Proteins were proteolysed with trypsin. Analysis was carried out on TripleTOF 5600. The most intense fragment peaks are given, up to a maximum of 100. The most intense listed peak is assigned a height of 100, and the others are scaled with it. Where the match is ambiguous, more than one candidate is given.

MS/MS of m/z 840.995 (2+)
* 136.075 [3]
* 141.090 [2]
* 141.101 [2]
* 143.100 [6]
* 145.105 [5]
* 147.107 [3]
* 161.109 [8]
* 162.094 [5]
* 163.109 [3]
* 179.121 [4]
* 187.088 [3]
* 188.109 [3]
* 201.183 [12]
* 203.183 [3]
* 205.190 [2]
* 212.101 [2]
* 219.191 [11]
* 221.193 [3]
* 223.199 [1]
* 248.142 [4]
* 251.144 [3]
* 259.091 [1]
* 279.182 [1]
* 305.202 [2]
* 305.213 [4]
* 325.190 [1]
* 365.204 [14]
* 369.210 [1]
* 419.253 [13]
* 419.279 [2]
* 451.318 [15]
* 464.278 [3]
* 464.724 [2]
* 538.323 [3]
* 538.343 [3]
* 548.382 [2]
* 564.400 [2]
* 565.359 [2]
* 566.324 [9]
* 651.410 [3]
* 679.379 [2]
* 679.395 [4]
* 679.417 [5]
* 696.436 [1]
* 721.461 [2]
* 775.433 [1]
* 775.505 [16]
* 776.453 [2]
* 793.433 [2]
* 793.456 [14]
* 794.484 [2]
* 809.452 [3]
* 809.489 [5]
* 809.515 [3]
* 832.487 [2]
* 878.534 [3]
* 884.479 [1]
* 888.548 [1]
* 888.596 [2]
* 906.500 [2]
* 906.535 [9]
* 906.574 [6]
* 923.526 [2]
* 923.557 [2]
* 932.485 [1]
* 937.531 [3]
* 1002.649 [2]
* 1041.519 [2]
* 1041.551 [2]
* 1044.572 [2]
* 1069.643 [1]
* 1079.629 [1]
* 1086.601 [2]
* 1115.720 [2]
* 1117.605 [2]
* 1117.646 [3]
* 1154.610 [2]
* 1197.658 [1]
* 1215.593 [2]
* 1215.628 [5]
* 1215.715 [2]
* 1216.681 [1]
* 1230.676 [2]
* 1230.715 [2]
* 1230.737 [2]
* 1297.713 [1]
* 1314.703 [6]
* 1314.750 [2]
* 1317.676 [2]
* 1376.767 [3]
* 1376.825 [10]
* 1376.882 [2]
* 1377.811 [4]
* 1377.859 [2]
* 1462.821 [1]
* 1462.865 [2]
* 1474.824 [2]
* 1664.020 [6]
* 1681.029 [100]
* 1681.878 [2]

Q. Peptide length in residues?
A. Its length is 9 residues.

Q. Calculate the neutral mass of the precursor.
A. 1679.975 Da, obtained as 2 × (m/z − 1.00728).

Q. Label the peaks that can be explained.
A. 1681.029: p, 775.505: y4, 451.318: y1, 793.456: b4, 419.253: b1, 566.324: b2, 906.535: b5, 679.417: b3, 305.213: intact tag, 1117.646: b7, 651.410: a3, 538.323: a2, 1230.715: b8, 888.596: y5, 1115.720: y7, 564.400: y2, 832.487: p-NH3++, 775.433: b4-H2O, 325.190: int. NLP

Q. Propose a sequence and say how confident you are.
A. (+304.21)-NFLNLPNIK(+304.21) (0.98)

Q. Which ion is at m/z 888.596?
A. The annotation at m/z 888.596 is y5, which stands for the last 5 residues (LPNIK), charge 1+.

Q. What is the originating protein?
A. Ribulose bisphosphate carboxylase/oxygenase activase, chloroplastic (Ahy_B02g060813, A0A445AJL0), residues 140 to 148; it is shared, with other genes numbering 1.

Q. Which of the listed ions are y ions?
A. y1, y2, y4, y5 and y7.

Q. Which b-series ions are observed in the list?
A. b1, b2, b3, b4, b5, b7 and b8.